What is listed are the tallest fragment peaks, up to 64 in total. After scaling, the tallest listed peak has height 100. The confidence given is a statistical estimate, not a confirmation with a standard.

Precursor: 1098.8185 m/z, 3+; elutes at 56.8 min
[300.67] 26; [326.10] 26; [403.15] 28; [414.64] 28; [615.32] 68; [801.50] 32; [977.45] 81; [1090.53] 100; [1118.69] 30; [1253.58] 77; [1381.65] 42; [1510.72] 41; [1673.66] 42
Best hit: MTTAC(cam)SPHNPQC(cam)TADLGAQYITC(cam)TPHYAK, probability 60%
Peak identities: 615.32 = y5, 977.45 = y8, 1090.53 = y9, 1253.58 = y10, 1381.65 = y11

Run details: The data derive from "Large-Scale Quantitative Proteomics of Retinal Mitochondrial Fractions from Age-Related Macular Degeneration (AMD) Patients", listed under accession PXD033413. Sample origin: Homo sapiens. Experimental condition: material: retinal pigment epithelium, organelle-enriched fraction; clinical group: early AMD (Minnesota Grading System stage 2). Protease used: trypsin. Instrument | Orbitrap Fusion Lumos.